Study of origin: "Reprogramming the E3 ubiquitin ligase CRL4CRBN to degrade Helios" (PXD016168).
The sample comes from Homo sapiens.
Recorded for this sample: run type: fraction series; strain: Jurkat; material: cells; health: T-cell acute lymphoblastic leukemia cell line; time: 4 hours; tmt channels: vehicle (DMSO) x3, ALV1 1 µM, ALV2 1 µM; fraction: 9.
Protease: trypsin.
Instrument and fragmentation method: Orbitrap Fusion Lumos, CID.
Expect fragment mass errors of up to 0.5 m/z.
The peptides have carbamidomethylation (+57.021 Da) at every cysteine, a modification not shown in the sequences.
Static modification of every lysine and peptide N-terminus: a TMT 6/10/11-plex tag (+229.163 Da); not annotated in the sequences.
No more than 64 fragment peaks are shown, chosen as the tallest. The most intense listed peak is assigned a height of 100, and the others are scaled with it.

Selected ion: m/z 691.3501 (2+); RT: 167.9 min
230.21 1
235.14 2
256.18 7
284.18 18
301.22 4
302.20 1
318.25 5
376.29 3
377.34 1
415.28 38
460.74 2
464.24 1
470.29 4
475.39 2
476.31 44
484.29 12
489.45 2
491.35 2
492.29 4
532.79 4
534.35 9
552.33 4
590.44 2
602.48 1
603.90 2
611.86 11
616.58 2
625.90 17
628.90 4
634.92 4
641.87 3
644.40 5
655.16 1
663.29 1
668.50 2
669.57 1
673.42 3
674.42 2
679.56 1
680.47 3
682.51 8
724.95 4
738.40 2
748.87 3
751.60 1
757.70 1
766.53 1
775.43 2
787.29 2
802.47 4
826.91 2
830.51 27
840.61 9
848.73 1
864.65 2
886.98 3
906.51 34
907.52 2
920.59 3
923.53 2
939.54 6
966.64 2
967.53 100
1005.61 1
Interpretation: MDPAWHPWL (0.99)
Mods: only the fixed ones
Elemental formula: C64[13C]4H93N14[15N]O14S
Theoretical neutral mass: 1380.6852 Da
Mass error: +0.3 ppm
Bond coverage: 6 of 8
Protein match: Transformation/transcription domain-associated protein (TRRAP, Q9Y4A5)
Protein's organism: Homo sapiens
Observed mass: 1380.686 Da
Fragment annotation: [(318.25, "y2"), (415.28, "y3"), (552.33, "y4"), (906.51, "y7"), (476.31, "b2"), (644.40, "b4"), (830.51, "b5"), (967.53, "b6"), (484.29, "b6^2"), (625.90, "b8^2"), (301.22, "y2-17"), (534.35, "y4-18"), (802.47, "a5"), (939.54, "a6"), (682.51, "precursor-18^2"), (907.52, "y7 isotope")]